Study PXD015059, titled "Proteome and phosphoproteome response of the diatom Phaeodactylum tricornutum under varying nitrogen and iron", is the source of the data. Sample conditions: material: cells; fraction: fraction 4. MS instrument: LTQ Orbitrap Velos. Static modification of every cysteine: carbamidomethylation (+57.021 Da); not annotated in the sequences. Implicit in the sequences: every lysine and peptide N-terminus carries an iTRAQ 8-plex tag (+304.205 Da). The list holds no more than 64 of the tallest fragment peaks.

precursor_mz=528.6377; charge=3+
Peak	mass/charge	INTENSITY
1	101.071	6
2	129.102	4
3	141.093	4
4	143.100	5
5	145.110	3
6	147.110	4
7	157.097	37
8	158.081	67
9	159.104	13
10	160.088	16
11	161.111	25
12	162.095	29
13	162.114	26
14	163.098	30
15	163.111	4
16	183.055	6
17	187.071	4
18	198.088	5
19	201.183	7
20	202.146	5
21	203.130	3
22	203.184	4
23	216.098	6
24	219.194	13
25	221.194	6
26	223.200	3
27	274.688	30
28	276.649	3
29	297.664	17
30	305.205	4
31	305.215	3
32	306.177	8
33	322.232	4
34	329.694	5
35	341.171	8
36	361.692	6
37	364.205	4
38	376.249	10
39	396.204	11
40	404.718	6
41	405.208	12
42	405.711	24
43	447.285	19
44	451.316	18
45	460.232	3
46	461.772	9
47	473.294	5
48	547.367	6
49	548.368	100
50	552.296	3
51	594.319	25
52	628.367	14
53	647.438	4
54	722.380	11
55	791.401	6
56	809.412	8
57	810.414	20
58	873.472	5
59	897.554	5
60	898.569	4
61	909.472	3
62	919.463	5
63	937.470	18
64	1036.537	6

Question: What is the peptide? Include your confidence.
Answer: AAM(ox)QSQVPK [99%]

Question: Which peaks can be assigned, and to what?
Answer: {"101.071": "immonium Q", "274.688": "y2++", "305.215": "whole tag", "376.249": "b1", "447.285": "b2", "451.316": "y1", "548.368": "y2", "594.319": "b3", "647.438": "y3", "722.380": "b4", "791.401": "b5-H2O", "809.412": "b5", "873.472": "b6-CH4SO", "909.472": "a6", "919.463": "b6-H2O", "937.470": "b6", "1036.537": "b7"}